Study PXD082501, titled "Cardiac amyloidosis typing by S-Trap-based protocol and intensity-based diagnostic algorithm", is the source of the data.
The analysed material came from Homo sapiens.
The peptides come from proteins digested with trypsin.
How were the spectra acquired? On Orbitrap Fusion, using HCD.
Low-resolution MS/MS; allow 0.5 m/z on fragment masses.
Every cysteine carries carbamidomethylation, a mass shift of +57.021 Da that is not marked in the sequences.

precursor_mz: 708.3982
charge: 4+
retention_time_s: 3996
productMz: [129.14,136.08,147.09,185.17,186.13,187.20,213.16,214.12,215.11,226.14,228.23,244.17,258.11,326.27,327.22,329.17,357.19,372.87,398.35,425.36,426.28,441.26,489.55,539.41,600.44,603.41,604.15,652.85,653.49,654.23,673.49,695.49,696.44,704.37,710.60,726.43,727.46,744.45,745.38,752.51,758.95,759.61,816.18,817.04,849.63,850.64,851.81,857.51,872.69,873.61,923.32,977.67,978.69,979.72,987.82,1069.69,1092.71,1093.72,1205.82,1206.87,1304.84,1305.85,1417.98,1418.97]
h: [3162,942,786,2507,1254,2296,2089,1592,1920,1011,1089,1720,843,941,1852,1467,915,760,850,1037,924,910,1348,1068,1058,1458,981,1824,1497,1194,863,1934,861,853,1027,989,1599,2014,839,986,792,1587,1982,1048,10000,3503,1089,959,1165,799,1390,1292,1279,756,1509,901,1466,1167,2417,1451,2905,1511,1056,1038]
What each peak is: y_1 +K (147.09), y_7 (695.49), y_8 +G (752.51), y_9 +P (849.63), y_9^2 (425.36), y_10 +K (977.67), y_10^2 (489.55), y_11 +D (1092.71), y_12 +L (1205.82), y_12^2 (603.41), y_13 +V (1304.84), y_14 +I (1417.98), y_15^2 +V (758.95), y_16^2 +N (816.18), y_17^2 +L (872.69), y_18^2 +T (923.32), y_19^2 +E (987.82), b_2 +LT (215.11), b_3 +N (329.17), b_7 (673.49), b_8 +A (744.45), b_8^2 (372.87), b_9 +I (857.51), y_1-H2O (129.14), y_2-H2O (228.23), y_3-NH3 (326.27), b_4-H2O (398.35), b_8-H2O (726.43), b_8-NH3 (727.46), b_11-H2O (1069.69), a_2 (187.20), y_7 M+1 (696.44), b_8 M+1 (745.38), y_9 M+1 (850.64), y_11 M+1 (1093.72), y_12 M+1 (1206.87), y_13 M+1 (1305.85), y_14 M+1 (1418.97)
Best hit: LTNSAGEAIETLNVIVLDKPGPPTGPVK
Match confidence: 0.98
Other contenders: none
Molecular formula: C126H212N32O41; Calculated monoisotopic mass: 2829.5488 Da; Precursor error: +5.3 ppm; Matched intensity: 66%; Bonds covered: 18 of 27; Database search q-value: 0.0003; Organism: Homo sapiens; Residues the ladder does not order: L1-T2, S4-E7, P22-V27